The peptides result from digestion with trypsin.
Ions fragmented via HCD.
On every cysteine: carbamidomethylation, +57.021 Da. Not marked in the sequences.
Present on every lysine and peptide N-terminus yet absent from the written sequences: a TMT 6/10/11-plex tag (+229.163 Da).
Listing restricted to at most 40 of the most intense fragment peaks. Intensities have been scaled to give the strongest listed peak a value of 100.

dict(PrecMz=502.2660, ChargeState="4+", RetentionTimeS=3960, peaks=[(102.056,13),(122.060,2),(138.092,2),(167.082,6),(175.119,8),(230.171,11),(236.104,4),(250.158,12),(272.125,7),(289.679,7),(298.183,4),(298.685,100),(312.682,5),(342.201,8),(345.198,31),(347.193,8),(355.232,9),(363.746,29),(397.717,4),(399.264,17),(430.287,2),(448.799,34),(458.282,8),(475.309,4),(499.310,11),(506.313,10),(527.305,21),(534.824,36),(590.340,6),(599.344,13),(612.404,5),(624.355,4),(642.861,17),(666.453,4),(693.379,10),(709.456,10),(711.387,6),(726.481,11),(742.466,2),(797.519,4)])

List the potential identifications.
{"DLS(ph)PSEGDVAPPKR": 0.99}

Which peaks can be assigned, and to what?
175.119 y1; 726.481 y4; 363.746 y4++; 797.519 y5; 399.264 y5++; 448.799 y6++; 506.313 y7++; 534.824 y8++; 599.344 y9++; 642.861 y10++; 345.198 b1; 458.282 b2; 612.404 y3-NH3; 709.456 y4-NH3; 355.232 y4-NH3++; 590.340 y9-H2O++; 527.305 b3-H3PO4; 624.355 b4-H3PO4; 711.387 b5-H3PO4; 430.287 a2; 272.125 internal GDV; 102.056 imm. E; 230.171 cleaved tag

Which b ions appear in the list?
b1 and b2.